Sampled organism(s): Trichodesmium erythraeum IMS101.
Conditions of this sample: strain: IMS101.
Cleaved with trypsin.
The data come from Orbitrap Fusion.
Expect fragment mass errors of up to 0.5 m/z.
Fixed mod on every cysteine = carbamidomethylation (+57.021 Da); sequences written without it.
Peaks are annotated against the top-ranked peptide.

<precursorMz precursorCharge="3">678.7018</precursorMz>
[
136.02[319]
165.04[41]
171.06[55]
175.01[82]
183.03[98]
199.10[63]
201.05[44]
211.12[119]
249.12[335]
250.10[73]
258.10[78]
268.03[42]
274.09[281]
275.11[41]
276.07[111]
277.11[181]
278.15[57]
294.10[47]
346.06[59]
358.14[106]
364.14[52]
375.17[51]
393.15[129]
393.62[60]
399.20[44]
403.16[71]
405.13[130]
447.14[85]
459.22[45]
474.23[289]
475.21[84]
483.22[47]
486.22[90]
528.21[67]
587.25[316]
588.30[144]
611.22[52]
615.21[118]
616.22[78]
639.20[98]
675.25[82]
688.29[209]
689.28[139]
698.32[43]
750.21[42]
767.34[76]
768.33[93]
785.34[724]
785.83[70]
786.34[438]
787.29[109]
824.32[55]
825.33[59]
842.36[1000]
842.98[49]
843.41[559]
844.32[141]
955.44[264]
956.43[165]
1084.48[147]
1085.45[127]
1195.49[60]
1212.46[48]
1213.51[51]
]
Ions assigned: 175.01 y1 | 274.09 y2 | 403.16 y3 | 474.23 y4 | 587.25 y5 | 294.10 y5^2 | 688.29 y6 | 785.34 y7 | 393.15 y7^2 | 842.36 y8 | 955.44 y9 | 1084.48 y10 | 1212.46 y11 | 785.83 y14^2 | 277.11 b2 | 364.14 b3 | 675.25 b6 | 767.34 y7-H2O | 768.33 y7-NH3 | 824.32 y8-H2O | 825.33 y8-NH3 | 1195.49 y11-NH3 | 346.06 b3-H2O | 447.14 b4-H2O | 249.12 a2 | 136.02 imm(Y) | 475.21 y4 iso1 | 588.30 y5 iso1 | 956.43 y9 iso1 | 1085.45 y10 iso1
Proposed sequence: YLSTPLFQELGPTLAEVR, 0.99
Backbone bonds with an ion: 15 of 17
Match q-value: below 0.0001
From protein: Cysteine synthase (Tery_1235, Q116I9)
Residues: 303-320
Protein's organism: Trichodesmium erythraeum
Order not fixed by the main ion series: Y1-L2, P5-L6